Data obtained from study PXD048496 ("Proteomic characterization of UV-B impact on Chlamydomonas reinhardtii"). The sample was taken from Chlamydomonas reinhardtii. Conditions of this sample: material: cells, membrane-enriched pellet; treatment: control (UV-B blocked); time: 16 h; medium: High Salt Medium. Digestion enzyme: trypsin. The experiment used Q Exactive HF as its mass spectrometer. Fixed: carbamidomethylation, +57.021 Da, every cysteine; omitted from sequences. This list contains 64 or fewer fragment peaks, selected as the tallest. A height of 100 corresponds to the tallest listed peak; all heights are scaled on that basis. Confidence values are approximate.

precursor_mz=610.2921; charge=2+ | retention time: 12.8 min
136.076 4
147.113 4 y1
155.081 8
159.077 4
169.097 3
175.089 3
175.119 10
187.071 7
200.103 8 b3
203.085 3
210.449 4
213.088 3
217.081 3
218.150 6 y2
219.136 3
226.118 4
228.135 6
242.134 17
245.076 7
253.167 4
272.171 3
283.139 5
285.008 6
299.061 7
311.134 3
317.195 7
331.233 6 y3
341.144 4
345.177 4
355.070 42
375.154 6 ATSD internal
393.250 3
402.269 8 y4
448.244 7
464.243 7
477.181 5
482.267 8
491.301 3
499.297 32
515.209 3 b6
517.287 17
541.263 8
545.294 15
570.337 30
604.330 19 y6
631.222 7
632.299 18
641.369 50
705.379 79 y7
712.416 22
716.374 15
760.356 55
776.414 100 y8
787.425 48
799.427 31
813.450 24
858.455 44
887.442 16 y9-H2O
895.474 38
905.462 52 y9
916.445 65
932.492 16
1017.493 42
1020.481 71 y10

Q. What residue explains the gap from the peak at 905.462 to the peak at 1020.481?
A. Taking the difference yields 115.019, in agreement with aspartate (D), residue mass 115.027.

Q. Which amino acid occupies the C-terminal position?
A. Lysine, symbol K.

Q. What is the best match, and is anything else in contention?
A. GAADEATSDALAK
Confidence: 99%
Other possibilities: nothing close

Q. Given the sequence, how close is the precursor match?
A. m/z calculated: 610.2937. Resulting error: -2.6 ppm.

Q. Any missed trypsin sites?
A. Count: 0.

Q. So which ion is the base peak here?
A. The ion y8 accounts for m/z 776.414: the last 8 residues (ATSDALAK), charge 1+.